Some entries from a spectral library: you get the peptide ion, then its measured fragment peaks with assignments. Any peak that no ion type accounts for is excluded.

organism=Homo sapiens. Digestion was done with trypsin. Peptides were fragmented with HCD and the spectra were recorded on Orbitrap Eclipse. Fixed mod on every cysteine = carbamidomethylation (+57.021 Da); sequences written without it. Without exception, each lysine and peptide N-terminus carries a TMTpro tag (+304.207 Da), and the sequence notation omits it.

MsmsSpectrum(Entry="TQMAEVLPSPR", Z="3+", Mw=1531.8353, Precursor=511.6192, peak_list=[(175.119, 10, "y1"), (185.092, 4, "int. PS"), (201.087, 11, "int. AE"), (228.632, 11, "y4^2+"), (255.145, 33, "y2-NH3"), (272.171, 14, "y2"), (305.214, 9, "whole tag"), (359.203, 7, "y3"), (406.262, 20, "b1"), (438.246, 10, "y4-H2O"), (439.230, 8, "y4-NH3"), (456.256, 100, "y4"), (506.325, 7, "a2"), (516.310, 8, "b2-H2O"), (534.320, 82, "b2"), (569.340, 28, "y5"), (637.366, 8, "a3"), (665.361, 47, "b3"), (668.409, 24, "y6"), (736.398, 27, "b4"), (797.451, 21, "y7"), (837.445, 7, "a5"), (865.439, 52, "b5"), (868.487, 11, "y8"), (964.508, 7, "b6")])
Conf.: 0.99